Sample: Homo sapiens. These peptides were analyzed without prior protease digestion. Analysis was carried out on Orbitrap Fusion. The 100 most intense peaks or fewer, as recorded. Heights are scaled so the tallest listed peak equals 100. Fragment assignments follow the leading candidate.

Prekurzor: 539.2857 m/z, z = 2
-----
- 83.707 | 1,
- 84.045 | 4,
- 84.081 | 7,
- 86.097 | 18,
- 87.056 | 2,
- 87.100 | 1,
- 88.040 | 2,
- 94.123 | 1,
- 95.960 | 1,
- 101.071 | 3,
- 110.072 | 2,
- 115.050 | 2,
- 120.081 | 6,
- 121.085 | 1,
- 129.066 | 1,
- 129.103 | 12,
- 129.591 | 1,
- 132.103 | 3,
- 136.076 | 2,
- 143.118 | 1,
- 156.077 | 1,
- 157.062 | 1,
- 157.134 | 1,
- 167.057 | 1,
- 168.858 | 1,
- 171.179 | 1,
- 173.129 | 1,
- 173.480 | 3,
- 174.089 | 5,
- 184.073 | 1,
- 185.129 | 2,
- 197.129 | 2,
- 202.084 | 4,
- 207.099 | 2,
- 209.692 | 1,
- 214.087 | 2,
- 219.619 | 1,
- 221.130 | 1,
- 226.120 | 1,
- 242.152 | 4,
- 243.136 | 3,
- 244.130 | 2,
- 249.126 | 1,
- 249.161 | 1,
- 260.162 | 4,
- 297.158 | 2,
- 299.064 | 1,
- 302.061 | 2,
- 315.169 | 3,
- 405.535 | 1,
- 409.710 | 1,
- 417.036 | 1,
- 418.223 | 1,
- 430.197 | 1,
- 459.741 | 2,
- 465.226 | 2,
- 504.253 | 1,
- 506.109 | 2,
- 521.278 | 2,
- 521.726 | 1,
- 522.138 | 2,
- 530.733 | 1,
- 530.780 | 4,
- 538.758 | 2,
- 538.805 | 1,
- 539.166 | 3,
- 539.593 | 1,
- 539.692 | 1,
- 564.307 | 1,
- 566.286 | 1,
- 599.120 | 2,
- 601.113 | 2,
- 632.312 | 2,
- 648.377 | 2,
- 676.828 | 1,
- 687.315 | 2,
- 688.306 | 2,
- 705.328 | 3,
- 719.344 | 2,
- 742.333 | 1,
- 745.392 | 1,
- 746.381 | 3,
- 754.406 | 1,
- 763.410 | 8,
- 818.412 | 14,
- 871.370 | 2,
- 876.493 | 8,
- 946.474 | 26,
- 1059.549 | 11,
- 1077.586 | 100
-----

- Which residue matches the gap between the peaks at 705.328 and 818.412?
  The gap amounts to 113.084; the matching residue is leucine or isoleucine (L/I) at residue mass 113.084.

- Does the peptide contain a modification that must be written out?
  Yes. Mods: oxidation on M6.

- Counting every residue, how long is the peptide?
  Length: 9 residues.

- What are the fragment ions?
  132.103 y1, 260.162 y2, 648.377 y5, 763.410 y6, 876.493 y7, 202.084 b2, 315.169 b3, 430.197 b4, 705.328 b6, 818.412 b7, 409.710 b7 2+, 946.474 b8, 242.152 y2-H2O, 243.136 y2-NH3, 745.392 y6-H2O, 746.381 y6-NH3, 184.073 b2-H2O, 297.158 b3-H2O, 687.315 b6-H2O, 688.306 b6-NH3, 465.226 b8-NH3 2+, 87.056 a1, 174.089 a2, 530.780 precursor-NH3 2+, 504.253 int(LDKM(+15.99)), 84.045 imm Q-NH3, 84.081 imm K-NH3, 86.097 imm L/I, 88.040 imm D, 101.071 imm Q, 87.100 imm L/I 13C

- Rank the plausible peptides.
  * NSLDKM(+15.99)IQL: very strong, 99%

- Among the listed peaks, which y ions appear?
  y1, y2, y5, y6 and y7.

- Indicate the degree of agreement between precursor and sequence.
  With a calculated m/z of 539.2841, the error comes to +3.0 ppm.

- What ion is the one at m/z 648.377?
  m/z 648.377 is assigned as y5, that is, the last 5 residues (KMIQL), charge 1+.

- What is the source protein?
  Elongation factor-like GTPase 1 (EFL1, Q7Z2Z2), residues 4 to 12.